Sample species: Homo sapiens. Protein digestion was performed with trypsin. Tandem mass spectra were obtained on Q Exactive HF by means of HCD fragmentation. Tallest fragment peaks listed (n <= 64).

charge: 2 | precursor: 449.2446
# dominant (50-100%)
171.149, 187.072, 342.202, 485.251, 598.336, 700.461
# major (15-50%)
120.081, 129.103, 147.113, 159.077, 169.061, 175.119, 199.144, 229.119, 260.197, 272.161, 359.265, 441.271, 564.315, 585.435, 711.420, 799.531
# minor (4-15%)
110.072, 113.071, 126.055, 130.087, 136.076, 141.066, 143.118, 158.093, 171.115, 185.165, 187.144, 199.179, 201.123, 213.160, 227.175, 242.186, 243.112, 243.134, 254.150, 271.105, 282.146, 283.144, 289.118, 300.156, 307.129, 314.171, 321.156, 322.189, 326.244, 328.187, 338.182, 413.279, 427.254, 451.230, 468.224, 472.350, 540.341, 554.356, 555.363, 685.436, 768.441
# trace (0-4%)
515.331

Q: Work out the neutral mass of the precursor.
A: Computed: 896.475 Da. Method: (m/z − 1.00728) × 2.

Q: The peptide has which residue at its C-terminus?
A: The residue is arginine (R).

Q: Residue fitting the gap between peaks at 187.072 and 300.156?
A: Taking the difference yields 113.084, in agreement with leucine or isoleucine (L/I), residue mass 113.084.

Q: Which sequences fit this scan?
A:
* [+42.0106]-SGLIFYR (high)

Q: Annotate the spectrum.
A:
- 175.119: y1
- 338.182: y2
- 485.251: y3
- 598.336: y4
- 711.420: y5
- 768.441: y6
- 187.072: b2
- 300.156: b3
- 158.093: y1-17
- 321.156: y2-17
- 468.224: y3-17
- 169.061: b2-18
- 282.146: b3-18
- 159.077: a2
- 272.161: a3
- 120.081: F immonium
- 136.076: Y immonium

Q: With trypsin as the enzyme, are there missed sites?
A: No missed cleavages.

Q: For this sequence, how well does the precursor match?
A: The calculated value is m/z 449.2451, and the resulting error is -1.1 ppm.

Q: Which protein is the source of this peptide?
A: Serine hydroxymethyltransferase, mitochondrial (SHMT2, P34897), residues 287 to 293.